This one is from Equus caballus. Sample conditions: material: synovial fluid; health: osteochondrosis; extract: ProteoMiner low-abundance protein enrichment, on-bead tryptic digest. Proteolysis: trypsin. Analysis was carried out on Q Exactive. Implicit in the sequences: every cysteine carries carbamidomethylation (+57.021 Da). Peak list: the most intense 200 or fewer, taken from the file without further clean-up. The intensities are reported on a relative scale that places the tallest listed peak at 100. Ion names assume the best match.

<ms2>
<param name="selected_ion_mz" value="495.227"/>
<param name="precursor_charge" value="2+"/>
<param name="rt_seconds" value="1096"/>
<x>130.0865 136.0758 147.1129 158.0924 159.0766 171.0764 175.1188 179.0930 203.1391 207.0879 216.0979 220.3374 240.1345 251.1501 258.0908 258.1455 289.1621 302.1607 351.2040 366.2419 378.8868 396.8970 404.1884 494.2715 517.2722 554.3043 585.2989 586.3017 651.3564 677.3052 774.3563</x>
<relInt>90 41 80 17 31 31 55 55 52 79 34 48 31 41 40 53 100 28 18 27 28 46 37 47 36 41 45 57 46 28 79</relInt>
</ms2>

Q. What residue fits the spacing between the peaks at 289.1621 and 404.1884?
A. The spacing comes out at 115.0263. That corresponds to asparagine (N) with deamidation, residue mass 115.0269.

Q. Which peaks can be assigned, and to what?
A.
  158.0924 y1-NH3
  175.1188 y1
  216.0979 b2
  289.1621 y3
  404.1884 y4
  517.2722 y5
  677.3052 y6
  774.3563 y7

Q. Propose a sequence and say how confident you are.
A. TNPCLN[+0.9840]GGR
Confidence in the match: 99%
Lower-ranked matches: none close

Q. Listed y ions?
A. y1, y3, y4, y5, y6 and y7.

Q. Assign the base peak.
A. What appears at m/z 289.1621 is y3, namely the last 3 residues (GGR), charge 1+.

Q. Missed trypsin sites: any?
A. Count: 0.

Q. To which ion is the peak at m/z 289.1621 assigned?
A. The peak at m/z 289.1621 comes from y3, that is, the last 3 residues (GGR), charge 1+.